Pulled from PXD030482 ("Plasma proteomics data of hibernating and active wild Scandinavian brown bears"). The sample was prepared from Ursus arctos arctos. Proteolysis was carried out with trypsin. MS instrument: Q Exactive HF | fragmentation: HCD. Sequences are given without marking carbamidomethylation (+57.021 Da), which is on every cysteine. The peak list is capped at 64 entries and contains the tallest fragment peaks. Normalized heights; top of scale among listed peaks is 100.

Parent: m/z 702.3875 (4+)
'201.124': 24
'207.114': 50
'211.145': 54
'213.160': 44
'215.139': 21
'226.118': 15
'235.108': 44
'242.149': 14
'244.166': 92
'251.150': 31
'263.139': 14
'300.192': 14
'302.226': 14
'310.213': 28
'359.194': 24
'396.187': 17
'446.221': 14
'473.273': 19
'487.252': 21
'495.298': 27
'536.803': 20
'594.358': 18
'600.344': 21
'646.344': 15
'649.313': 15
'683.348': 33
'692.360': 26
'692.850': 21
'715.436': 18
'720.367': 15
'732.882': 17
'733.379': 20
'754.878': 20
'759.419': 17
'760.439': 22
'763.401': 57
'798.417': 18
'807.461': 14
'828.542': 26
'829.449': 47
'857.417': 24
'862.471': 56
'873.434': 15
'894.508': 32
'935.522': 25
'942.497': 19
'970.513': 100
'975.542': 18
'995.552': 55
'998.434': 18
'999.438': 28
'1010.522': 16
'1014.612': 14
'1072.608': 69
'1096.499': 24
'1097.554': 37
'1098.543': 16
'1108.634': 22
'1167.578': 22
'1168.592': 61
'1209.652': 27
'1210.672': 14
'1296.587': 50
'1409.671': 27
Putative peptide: IVSLDENFHPLNELIPLVYIQDPK
Match confidence: 90%
Alternatives: -
Molecular formula: C131H204N30O38; Calculated monoisotopic mass: 2805.4953 Da; Mass error: +9.1 ppm; Explained intensity: 24%; Protein: Alpha-2-macroglobulin (LOC103669158, A0A384CLK6); Protein positions: 173-196; Neutral mass: 2805.521 Da; Residues the ladder does not order: I1-V2, L4-E13, P16-L17, Y19-I20, P23-K24
Matched peaks:
244.166,y(2)
359.194,y(3)
487.252,y(4)
763.401,y(6)
862.471,y(7)
1072.608,y(9)
536.803,y(9)²⁺
213.160,b(2)
300.192,b(3)
754.878,b(13)²⁺
310.213,int. PLV